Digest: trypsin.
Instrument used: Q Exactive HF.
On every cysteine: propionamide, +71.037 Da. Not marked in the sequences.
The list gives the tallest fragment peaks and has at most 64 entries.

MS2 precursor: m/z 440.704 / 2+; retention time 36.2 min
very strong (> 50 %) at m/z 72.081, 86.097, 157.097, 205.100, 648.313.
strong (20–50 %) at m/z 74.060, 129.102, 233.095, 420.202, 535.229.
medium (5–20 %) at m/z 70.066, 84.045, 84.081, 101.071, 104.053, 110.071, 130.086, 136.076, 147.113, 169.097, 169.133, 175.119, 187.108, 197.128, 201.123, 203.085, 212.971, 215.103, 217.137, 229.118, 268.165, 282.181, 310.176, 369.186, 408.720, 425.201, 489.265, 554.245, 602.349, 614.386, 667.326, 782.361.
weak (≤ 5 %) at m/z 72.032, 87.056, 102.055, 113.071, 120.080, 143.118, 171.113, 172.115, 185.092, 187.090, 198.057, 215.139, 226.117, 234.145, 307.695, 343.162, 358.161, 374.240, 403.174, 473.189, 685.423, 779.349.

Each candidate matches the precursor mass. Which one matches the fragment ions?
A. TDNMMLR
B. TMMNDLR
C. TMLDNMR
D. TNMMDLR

Candidate C.

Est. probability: 98%
Identified fragments: 74.060 = a1, 86.097 = imm. L/I, 87.056 = imm. N, 104.053 = imm. M, 175.119 = y1, 205.100 = a2, 233.095 = b2, 343.162 = internal LDN, 403.174 = y3-NH3, 420.202 = y3, 535.229 = y4, 648.313 = y5, 779.349 = y6
Likely interfering peptide: VDLEDYK [z=2] - 147.113 = y1, 215.103 = b2, 310.176 = y2, 425.201 = y3, 554.245 = y4, 667.326 = y5, 782.361 = y6